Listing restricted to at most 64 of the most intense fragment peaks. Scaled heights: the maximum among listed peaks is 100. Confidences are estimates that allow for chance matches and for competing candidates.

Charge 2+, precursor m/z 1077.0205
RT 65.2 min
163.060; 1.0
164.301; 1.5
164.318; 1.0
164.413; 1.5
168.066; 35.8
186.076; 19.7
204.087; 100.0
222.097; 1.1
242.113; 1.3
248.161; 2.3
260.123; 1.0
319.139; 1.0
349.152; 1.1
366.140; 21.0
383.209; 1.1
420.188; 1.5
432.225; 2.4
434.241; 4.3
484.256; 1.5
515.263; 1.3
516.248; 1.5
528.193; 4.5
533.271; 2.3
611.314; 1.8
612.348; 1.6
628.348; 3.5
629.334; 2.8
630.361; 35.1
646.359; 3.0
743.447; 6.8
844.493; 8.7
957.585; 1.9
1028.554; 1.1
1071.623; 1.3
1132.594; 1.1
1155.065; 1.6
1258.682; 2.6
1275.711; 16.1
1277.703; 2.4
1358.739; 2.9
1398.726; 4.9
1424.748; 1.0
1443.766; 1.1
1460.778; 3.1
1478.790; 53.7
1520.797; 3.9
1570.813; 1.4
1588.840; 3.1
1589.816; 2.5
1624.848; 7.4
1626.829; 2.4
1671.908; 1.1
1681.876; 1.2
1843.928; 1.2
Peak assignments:
mz,ion
168.066,oxonium HexNAc-2H2O
186.076,oxonium HexNAc-H2O
204.087,oxonium HexNAc
248.161,y2
319.139,b3
366.140,oxonium HexHexNAc
383.209,internal-PVW
432.225,b4
434.241,y3
484.256,internal-PVWT
515.263,b5-H2O
516.248,b5-NH3
528.193,oxonium Hex2HexNAc
533.271,b5
612.348,y5-H2O
628.348,b6-H2O
629.334,b6-NH3
630.361,y5
646.359,b6
743.447,y6
844.493,y7
957.585,y8
1028.554,b9
1071.623,y9
1275.711,Y0
1478.790,Y1
1624.848,Y1+Fuc
1681.876,Y2
1843.928,Y3
Rank 1: GFN[+876.3223]LTLPVWTK with an M+1 precursor (confidence 0.90)
PTMs: an N-glycan of composition HexNAc2Hex2Fuc1 on N3; Molecular formula: C96H150N16O39; Theoretical neutral mass: 2151.0246 Da; Cleavages seen: 7 of 10; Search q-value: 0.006; From protein: Acid phosphatase (PSYICH_LOCUS10481, A0A9P0D4T7); Location: 219-229; Organism: Psylliodes chrysocephalus

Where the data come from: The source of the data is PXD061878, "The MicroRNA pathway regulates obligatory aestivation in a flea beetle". This sample is of Psylliodes chrysocephalus origin. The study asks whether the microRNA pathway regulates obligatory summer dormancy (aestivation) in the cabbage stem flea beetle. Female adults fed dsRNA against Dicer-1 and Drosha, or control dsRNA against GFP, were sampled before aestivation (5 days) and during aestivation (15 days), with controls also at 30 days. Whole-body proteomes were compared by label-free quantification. Recorded for this sample: material: whole body, adult females (pool of 4). Proteins were subjected to digestion with trypsin. Instrument = Q Exactive; fragmentation = HCD.